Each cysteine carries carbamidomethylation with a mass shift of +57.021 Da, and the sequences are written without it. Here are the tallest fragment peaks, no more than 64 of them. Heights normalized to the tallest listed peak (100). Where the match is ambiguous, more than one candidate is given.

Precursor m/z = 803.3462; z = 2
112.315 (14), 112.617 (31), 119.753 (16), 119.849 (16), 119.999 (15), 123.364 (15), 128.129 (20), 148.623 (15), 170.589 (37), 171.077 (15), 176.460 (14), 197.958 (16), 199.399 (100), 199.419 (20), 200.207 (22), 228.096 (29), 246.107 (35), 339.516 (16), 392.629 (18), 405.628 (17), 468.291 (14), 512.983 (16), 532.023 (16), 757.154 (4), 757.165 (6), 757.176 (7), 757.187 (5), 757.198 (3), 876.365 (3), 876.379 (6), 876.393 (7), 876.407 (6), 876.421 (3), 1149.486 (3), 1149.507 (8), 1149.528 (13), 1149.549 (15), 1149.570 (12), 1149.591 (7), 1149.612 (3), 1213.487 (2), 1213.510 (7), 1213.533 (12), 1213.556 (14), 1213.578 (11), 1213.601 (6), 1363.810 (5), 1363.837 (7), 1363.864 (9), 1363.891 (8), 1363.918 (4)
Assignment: STGM(ox)PEDM(ox)QEHAIK (60%) or something else (40%)
Precursor neutral mass: 1604.678 Da
Labelled peaks: 246.107 is b3; 228.096 is b3-H2O; 171.077 is b2-H2O; 1149.549 is y10-CH4SO; 468.291 is y4; 1213.556 is y10

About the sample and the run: Organism of origin: Schistosoma mansoni. Recorded for this sample: material: esophageal fragment of adult worm; time: adult, 45 days after mouse infection. The protease used was trypsin. Acquisition instrument: Q Exactive HF.